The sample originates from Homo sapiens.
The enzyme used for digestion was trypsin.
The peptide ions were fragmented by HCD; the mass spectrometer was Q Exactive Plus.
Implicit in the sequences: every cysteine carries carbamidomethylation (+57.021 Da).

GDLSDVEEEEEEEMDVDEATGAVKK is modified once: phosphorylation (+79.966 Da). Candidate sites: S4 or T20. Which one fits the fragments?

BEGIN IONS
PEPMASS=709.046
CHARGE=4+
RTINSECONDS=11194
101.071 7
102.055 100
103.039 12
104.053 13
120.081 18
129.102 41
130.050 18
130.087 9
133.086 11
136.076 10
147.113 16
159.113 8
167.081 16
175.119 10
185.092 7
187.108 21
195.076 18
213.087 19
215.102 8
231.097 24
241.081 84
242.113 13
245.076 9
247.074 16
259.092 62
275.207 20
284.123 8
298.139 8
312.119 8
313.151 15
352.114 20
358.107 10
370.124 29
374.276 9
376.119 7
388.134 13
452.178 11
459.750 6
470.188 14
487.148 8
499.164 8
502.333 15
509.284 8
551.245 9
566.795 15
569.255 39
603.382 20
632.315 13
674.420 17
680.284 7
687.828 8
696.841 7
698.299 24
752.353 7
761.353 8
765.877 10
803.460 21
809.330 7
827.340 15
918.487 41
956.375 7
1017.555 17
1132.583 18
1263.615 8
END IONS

y6 at 603.382, y8 at 803.460 and y9 at 918.487 can be matched with the modification on S4, but not with it on T20. The modification lies on S4, hence GDLS[Phospho]DVEEEEEEEMDVDEATGAVKK.

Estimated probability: 99%
Identified fragments: 147.113 is y1, 275.207 is y2, 374.276 is y3, 502.333 is y5, 603.382 is y6, 674.420 is y7, 803.460 is y8, 918.487 is y9, 459.750 is y9^2, 1017.555 is y10, 509.284 is y10^2, 1132.583 is y11, 566.795 is y11^2, 1263.615 is y12, 632.315 is y12^2, 696.841 is y13^2, 761.353 is y14^2, 129.102 is y1-18, 130.087 is y1-17, 687.828 is y13-18^2, 752.353 is y14-18^2, 470.188 is b5-98, 569.255 is b6-98, 698.299 is b7-98, 827.340 is b8-98, 956.375 is b9-98, 358.107 is internal-EMD-18, 370.124 is internal-EEE-18, 376.119 is internal-EMD, 388.134 is internal-EEE, 102.055 is Imm-E, 104.053 is Imm-M